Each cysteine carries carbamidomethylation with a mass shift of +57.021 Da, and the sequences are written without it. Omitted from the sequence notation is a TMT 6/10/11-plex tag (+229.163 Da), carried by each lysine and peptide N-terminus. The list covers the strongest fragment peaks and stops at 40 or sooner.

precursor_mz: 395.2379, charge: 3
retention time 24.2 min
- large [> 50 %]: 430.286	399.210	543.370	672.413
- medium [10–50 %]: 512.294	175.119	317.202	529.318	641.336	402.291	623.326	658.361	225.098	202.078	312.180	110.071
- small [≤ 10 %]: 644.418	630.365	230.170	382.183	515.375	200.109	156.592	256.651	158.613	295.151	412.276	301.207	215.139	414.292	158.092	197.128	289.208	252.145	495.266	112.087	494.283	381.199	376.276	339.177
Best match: SLLEISHR (very strong)
Modified residues: only the fixed ones
Molecular formula: C49[13C]4H91N14[15N]O15
Monoisotopic mass: 1182.6924 Da
Precursor mass error: -0.4 ppm
Explained intensity: 86%
Termini: one end was not made by the enzyme
Fragment assignments: 110.07 -> immonium H; 112.09 -> immonium R-NH3; 156.59 -> y2++; 158.09 -> y1-NH3+; 175.12 -> y1+; 200.11 -> y3++; 225.10 -> internal SH; 230.17 -> tag ion; 252.15 -> y6+++; 256.65 -> y4++; 289.21 -> a1+; 295.15 -> y2-NH3+; 312.18 -> y2+; 317.20 -> b1+; 381.20 -> y3-H2O+; 382.18 -> y3-NH3+; 399.21 -> y3+; 402.29 -> a2+; 412.28 -> b2-H2O+; 430.29 -> b2+; 494.28 -> y4-H2O+; 495.27 -> y4-NH3+; 512.29 -> y4+; 515.38 -> a3+; 543.37 -> b3+; 623.33 -> y5-H2O+; 641.34 -> y5+; 644.42 -> a4+; 672.41 -> b4+

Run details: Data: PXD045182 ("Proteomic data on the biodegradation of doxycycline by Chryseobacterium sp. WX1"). In terms of species, the sample is from Chryseobacterium sp. P567. The peptides result from digestion with trypsin. MS2 spectra: HCD, acquired on Orbitrap Exploris 480.